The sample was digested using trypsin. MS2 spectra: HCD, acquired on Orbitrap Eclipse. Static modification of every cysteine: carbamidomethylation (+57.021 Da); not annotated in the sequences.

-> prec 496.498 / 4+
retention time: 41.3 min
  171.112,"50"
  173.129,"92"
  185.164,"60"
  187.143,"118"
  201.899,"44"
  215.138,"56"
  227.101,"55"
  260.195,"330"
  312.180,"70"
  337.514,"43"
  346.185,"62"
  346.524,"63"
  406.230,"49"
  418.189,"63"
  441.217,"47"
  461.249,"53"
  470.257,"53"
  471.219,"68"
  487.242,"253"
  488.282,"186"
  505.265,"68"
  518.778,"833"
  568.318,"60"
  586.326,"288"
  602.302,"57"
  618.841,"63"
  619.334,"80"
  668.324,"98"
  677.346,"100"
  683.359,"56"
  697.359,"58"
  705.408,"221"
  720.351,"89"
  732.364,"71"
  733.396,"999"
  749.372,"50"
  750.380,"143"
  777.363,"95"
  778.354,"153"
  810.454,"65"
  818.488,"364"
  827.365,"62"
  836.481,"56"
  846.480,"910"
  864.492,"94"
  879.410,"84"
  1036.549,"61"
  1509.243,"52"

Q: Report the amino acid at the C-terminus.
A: R (arginine).

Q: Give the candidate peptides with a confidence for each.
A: TTNTAEESLPEIQKEHR
Match probability: 99%

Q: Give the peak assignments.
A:
312.180  y2
441.217  y3
810.454  y6
470.257  y7++
1036.549  y8
518.778  y8++
346.185  y8+++
618.841  y10++
683.359  y11++
418.189  b4
461.249  y7-H2O++
471.219  b5-H2O

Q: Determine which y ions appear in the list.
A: y2, y3, y6, y7, y8, y10 and y11.